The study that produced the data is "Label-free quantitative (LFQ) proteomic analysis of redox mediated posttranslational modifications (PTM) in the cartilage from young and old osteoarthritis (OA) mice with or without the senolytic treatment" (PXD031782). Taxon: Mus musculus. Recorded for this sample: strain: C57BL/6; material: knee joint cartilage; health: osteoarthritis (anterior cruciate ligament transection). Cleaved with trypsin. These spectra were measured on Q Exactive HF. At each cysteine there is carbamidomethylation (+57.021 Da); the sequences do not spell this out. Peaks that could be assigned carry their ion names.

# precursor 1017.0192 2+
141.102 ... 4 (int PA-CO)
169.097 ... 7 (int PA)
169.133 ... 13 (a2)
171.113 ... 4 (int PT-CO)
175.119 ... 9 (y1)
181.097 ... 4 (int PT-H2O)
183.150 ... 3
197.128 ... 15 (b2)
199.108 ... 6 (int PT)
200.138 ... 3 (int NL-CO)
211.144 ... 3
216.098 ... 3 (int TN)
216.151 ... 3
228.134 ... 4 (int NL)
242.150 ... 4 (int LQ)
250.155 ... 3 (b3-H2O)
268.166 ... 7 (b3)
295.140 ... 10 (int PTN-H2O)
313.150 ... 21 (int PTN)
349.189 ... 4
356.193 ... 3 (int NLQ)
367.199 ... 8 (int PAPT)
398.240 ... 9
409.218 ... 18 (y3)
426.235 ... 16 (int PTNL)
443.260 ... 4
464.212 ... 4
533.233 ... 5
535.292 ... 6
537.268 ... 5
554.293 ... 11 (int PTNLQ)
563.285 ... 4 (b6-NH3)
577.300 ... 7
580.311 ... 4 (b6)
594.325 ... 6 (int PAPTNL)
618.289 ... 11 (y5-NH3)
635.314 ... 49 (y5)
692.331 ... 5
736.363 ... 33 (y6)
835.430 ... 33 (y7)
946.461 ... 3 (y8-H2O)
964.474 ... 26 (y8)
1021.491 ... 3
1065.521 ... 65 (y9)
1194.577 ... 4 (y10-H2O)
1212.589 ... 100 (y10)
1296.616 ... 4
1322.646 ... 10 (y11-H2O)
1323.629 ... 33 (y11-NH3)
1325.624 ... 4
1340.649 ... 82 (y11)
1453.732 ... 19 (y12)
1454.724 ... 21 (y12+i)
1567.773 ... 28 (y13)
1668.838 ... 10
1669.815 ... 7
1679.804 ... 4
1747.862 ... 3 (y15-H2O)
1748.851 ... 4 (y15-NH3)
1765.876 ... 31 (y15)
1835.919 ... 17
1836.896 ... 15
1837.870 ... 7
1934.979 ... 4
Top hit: VPAPTNLQFTEVTPESFR
Chance of being right: 99%
Calculated mass: 2032.0266 Da | Backbone bonds with an ion: 13 of 17 | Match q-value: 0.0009 | Source protein: Collagen alpha-1(XII) chain (Col12a1, Q60847) | Location: 1655-1672 | Precursor neutral mass: 2032.024 Da | Residues the ladder does not order: V1-P2, P4-T5, P14-E15, S16-F17